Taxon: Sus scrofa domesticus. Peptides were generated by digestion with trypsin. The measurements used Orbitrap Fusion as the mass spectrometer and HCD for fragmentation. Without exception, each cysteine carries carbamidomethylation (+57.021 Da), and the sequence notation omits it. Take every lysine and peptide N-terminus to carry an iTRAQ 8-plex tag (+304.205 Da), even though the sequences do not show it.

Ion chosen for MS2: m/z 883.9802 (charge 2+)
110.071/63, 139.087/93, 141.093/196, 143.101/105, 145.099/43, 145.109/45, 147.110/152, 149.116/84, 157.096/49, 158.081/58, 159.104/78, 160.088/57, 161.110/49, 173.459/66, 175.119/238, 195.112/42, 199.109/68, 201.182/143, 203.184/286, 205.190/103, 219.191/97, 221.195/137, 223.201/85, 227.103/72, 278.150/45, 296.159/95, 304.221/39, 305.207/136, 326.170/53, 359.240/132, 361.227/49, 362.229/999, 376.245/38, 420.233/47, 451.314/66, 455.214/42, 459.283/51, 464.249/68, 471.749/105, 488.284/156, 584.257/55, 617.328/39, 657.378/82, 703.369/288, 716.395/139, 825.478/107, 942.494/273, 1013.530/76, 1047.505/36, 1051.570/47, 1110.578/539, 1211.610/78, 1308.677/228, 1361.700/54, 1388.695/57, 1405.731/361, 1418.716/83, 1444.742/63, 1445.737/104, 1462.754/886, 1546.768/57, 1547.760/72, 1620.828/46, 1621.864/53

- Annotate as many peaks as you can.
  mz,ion
175.12,y1
195.11,int PP
199.11,int PT
227.10,int PE
278.15,int PPT-H2O
296.16,int PPT
326.17,int PEV
359.24,y3
362.23,b1
455.21,int PEVE
459.28,b2
464.25,int PPTPA
471.75,y8++
488.28,y4
584.26,int PEVEE
617.33,y5
657.38,b4
703.37,y13++
716.40,y6
825.48,b6
942.49,y8
1013.53,y9
1051.57,b8
1110.58,y10
1211.61,y11
1308.68,y12
1388.70,y13-NH3
1405.73,y13

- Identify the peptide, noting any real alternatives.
  GPPTPAPEVEELAR
Est. probability: 99%
Also possible: none found

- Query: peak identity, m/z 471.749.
  m/z 471.749 is labelled y8++, which refers to the last 8 residues (PEVEELAR), charge 2+.

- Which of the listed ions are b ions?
  b1, b2, b4, b6 and b8.